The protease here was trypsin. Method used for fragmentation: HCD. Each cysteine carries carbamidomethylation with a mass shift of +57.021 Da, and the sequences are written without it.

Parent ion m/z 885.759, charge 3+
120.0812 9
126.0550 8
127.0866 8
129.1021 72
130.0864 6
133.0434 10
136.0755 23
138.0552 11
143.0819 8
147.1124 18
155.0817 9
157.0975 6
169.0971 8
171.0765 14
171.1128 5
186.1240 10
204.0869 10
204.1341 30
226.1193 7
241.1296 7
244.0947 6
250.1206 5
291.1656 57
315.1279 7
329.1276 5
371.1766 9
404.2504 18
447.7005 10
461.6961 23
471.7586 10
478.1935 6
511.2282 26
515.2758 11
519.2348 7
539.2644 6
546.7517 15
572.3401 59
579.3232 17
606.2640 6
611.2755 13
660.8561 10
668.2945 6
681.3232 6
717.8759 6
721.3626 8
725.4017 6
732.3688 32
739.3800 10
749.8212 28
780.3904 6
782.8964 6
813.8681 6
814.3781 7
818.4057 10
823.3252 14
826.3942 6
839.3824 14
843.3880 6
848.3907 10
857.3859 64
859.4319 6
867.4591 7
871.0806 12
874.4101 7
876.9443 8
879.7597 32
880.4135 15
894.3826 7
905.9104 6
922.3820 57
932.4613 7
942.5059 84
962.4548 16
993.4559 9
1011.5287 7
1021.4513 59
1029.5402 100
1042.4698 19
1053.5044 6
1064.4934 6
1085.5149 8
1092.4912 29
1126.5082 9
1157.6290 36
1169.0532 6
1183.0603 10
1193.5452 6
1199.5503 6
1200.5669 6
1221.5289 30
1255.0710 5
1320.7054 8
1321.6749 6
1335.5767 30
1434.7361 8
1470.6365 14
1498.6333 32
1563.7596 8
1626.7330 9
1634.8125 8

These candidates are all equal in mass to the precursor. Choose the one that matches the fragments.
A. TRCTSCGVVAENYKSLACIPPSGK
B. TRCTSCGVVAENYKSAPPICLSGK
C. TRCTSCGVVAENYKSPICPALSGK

Best fit: C
Ion matches (b and y): 37 for A, 39 for B and 44 for C.

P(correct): 99%
Fragment ions:
ion	m/z
y1-H2O+	129.10
y1-NH3+	130.09
imm C(cam)	133.04
imm Y	136.08
y1+	147.11
int. GV	157.10
int. PA	169.10
int. VA	171.11
y2-H2O+	186.12
y2+	204.13
b2-NH3+	241.13
int. EN	244.09
y3+	291.17
int. AEN	315.13
int. CPA	329.13
int. PIC	371.18
y4+	404.25
b8++	461.70
y9++	471.76
int. AENY	478.19
b9++	511.23
y10++	515.28
b4+	519.23
int. PICPA	539.26
b10++	546.75
y6+	572.34
y11++	579.32
b5+	606.26
b11++	611.28
y12++	660.86
b12++	668.29
y13++	717.88
y7+	732.37
b13++	749.82
b14++	813.87
b7+	823.33
b15-H2O++	848.39
b15++	857.39
y16++	867.46
parent-H2O+++	879.76
b16++	905.91
b8+	922.38
y9+	942.51
b17++	962.45
a9+	993.46
y10-H2O+	1011.53
b9+	1021.45
y10+	1029.54
b18++	1042.47
a10+	1064.49
b10+	1092.49
b20++	1126.51
y11+	1157.63
b21++	1183.06
a11+	1193.55
y22++	1199.55
b11+	1221.53
b23++	1255.07
y12+	1320.71
b12+	1335.58
y13+	1434.74
a13+	1470.64
b13+	1498.63
y14+	1563.76
b14+	1626.73
y15+	1634.81